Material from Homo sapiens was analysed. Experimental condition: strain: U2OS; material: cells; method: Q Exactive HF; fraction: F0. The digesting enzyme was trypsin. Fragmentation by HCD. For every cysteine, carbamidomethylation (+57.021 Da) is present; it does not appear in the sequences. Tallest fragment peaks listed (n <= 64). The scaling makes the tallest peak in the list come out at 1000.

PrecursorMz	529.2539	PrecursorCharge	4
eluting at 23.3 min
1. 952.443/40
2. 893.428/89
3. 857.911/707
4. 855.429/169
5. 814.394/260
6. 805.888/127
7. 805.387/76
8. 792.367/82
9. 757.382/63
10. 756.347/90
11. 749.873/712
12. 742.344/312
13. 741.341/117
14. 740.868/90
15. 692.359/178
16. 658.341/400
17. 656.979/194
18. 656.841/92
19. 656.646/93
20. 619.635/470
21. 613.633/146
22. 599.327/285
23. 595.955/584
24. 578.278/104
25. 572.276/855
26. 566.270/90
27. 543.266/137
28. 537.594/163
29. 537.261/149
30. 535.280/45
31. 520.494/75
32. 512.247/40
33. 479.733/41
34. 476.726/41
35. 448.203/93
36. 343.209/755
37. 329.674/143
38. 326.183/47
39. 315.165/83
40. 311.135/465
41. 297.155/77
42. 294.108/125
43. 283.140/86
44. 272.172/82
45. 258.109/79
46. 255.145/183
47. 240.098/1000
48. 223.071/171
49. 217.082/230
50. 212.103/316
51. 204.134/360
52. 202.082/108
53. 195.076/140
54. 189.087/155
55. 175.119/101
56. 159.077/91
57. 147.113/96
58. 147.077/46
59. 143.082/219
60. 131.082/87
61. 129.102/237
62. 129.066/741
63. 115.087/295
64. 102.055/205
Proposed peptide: EQAASEDADKGPKEPLEN(deam)GK (confidence 99%)
Chemical formula: C87H140N24O37; Precursor mass error: +2.5 ppm; Matched intensity: 64%; Bond coverage: 13 of 19; Source protein: Zinc finger protein 496 (ZNF496, Q96IT1); Observed mass: 2112.986 Da; Order not fixed by the main ion series: E1-Q2, G11-E14, P15-L16, E17-N18
Assigned peaks: 147.11 y1, 204.13 y2, 448.20 y4, 658.34 y6, 329.67 y6++, 535.28 y10++, 599.33 y11++, 656.84 y12++, 692.36 y13++, 749.87 y14++, 814.39 y15++, 543.27 y15+++, 857.91 y16++, 572.28 y16+++, 893.43 y17++, 595.96 y17+++, 619.64 y18+++, 258.11 b2, 129.10 y1-H2O, 740.87 y14-H2O++, 805.39 y15-H2O++, 805.89 y15-NH3++, 240.10 b2-H2O, 311.14 b3-H2O, 102.06 a1, 115.09 internal-AA-CO, 131.08 internal-AS-CO, 143.08 internal-AA, 159.08 internal-AS, 189.09 internal-SE-CO, 217.08 internal-SE, 315.17 internal-ADK